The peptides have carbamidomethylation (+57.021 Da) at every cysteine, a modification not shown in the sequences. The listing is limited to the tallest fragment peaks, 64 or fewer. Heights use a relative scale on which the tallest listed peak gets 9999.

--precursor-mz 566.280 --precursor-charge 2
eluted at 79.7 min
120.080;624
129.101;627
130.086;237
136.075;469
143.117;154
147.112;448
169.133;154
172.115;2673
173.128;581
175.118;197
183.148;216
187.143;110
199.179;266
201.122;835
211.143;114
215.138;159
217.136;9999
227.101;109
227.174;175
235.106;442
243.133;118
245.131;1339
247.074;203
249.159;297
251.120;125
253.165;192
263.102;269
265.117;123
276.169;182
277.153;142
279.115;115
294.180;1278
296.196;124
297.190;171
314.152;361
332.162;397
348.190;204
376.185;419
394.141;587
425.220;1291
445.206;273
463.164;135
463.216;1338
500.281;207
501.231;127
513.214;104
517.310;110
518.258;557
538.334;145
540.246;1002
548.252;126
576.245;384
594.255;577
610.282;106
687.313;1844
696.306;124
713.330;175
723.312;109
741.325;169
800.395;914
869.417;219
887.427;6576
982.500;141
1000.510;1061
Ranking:
#1 MISLFDMFK - likely, 65%
#2 MISIFDMFK - long shot, 35%
I/L variants: identical fragment masses.
Observed mass: 1130.545 Da
Peak annotations (best match): [(120.080, "F immonium"), (129.101, "y1-18"), (130.086, "y1-17"), (147.112, "y1"), (173.128, "int(IS-28)"), (201.122, "int(IS)"), (217.136, "a2"), (235.106, "int(FD-28)"), (245.131, "b2"), (247.074, "int(DM)"), (251.120, "int(MF-28)"), (263.102, "int(FD)"), (276.169, "y2-18"), (277.153, "y2-17"), (279.115, "int(MF)"), (294.180, "y2"), (314.152, "b3-18"), (332.162, "b3"), (348.190, "int(SLF)"), (376.185, "int(LFD)"), (394.141, "int(FDM)"), (425.220, "y3"), (463.216, "int(SLFD)"), (540.246, "y4"), (687.313, "y5"), (800.395, "y6"), (869.417, "y7-18"), (887.427, "y7"), (982.500, "y8-18"), (1000.510, "y8")]

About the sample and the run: Peptides were generated by digestion with trypsin. Recorded with HCD fragmentation (instrument: Orbitrap Fusion Lumos).